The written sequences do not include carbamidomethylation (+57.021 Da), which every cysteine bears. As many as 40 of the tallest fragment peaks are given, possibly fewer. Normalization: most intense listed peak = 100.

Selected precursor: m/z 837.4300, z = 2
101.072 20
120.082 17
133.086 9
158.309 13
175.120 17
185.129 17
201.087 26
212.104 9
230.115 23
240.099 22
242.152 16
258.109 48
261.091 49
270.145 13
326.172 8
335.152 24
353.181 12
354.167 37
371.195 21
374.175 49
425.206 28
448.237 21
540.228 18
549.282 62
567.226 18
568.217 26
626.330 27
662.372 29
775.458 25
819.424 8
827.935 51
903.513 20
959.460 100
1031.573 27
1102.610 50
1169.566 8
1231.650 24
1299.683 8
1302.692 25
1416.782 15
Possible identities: {"QEIAEAQQLITICR via the M+1 peak": "90%"}
Mods: only the fixed ones
Molecular formula: C70H121N21O24S
Theoretical neutral mass: 1671.8614 Da
Explained intensity: 62%
Taxon: Homo sapiens
Fragment assignments: [(549.282, "y4"), (827.935, "precursor-H2O²⁺"), (1102.610, "y9"), (258.109, "b2"), (354.167, "b3-NH3"), (662.372, "y5"), (425.206, "b4-NH3"), (1031.573, "y8"), (201.087, "int(AE)"), (1302.692, "y11"), (775.458, "y6"), (1231.650, "y10"), (335.152, "y2"), (230.115, "a2"), (240.099, "b2-H2O"), (448.237, "y3"), (371.195, "b3"), (903.513, "y7"), (101.072, "a1"), (175.120, "y1"), (185.129, "int(IA)"), (242.152, "int(QL)"), (353.181, "b3-H2O")]

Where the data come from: Species: Homo sapiens. Enzyme: trypsin. Fragmentation was done with HCD.